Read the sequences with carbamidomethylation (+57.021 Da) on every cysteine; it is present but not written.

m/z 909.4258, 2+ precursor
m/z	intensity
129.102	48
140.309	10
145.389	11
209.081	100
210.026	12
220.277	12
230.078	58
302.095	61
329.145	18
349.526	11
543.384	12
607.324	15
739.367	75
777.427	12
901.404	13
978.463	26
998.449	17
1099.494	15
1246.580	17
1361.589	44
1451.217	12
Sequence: DNVKDFTMQPSGSTYK
Reliability: fairly confident
PTMs: none
Theoretical neutral mass: 1816.8302 Da
Share of listed intensity explained: 49%
Species: Liquorilactobacillus hordei
Observed mass: 1816.837 Da
Stretches of unproven order: D1-N2, M8-Q9, P10-K16
Fragment matches: 129.102 y1-18, 230.078 b2, 329.145 b3, 739.367 y7, 998.449 y9, 1099.494 y10, 1246.580 y11, 1361.589 y12

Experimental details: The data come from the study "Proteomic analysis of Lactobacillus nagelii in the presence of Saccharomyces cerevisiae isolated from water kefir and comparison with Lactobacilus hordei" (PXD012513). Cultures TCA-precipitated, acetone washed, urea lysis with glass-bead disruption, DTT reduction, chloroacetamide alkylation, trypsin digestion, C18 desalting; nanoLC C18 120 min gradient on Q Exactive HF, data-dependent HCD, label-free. Sample details: organism: Liquorilactobacillus hordei; strain: TMW 1.1822; material: whole culture cells; treatment: none (single culture); time: 10 hour; medium: water kefir medium. Proteolysis: trypsin. The mass spectrometer used was Q Exactive HF, with HCD as the fragmentation method.